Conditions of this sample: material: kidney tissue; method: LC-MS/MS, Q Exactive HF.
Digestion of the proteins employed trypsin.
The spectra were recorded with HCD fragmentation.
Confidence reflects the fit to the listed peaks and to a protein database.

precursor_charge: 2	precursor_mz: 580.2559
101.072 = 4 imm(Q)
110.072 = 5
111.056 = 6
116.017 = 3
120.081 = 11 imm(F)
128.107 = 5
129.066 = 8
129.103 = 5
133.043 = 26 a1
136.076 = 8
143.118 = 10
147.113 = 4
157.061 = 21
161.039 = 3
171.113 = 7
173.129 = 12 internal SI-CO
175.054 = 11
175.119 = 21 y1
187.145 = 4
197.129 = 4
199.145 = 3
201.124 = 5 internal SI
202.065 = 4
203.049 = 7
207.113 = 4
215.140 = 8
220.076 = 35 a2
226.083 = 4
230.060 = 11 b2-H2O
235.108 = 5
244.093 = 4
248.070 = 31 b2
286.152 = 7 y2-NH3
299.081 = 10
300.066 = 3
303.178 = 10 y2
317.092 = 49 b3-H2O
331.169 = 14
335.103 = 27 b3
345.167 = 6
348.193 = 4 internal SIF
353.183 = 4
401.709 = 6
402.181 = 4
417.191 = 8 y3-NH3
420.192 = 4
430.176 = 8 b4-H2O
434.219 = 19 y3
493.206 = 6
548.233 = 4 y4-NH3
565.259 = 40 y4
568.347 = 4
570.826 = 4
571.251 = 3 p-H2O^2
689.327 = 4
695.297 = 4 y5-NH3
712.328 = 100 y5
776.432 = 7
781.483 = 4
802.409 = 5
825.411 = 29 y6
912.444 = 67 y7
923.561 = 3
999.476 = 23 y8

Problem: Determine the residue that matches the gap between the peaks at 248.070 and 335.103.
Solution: The residue matching the gap of 87.033 is serine (S), residue mass 87.032.

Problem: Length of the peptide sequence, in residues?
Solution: Length: 9 residues.

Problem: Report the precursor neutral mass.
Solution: 1158.497 Da [(m/z − 1.00728) × 2].

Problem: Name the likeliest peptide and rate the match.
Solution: C(cam)SSIFMMQR (confident, 99%)